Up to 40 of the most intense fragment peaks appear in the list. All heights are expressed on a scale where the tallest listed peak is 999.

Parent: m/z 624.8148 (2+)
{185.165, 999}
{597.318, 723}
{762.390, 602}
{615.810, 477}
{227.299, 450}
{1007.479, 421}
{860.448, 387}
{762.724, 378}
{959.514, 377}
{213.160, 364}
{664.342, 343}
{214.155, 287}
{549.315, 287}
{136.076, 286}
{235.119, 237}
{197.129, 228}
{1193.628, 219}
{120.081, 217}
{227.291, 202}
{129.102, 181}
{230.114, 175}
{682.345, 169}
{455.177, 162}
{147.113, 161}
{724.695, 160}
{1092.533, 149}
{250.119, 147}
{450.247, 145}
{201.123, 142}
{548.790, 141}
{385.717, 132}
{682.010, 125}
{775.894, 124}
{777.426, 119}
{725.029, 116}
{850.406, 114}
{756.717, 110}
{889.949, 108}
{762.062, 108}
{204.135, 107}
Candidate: QIDDIDVRFQ, 99%
Modified residues: none; Share of listed intensity explained: 24%; Bond coverage: 5 of 9; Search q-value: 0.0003; Specificity: one end was not made by the enzyme; Residues the ladder does not order: Q1-I2, R8-Q10
Ion assignments:
precursor-H2O++	615.810
y8	1007.479
y5	664.342
a2	214.155
y4	549.315
immonium F	120.081
b4-NH3	455.177
y3	450.247
y6	777.426

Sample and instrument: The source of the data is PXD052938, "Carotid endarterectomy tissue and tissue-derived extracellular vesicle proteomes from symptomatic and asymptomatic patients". Sample: Homo sapiens. For digestion, trypsin was used. Instrument used: Orbitrap Exploris 480. Fragmentation used: HCD.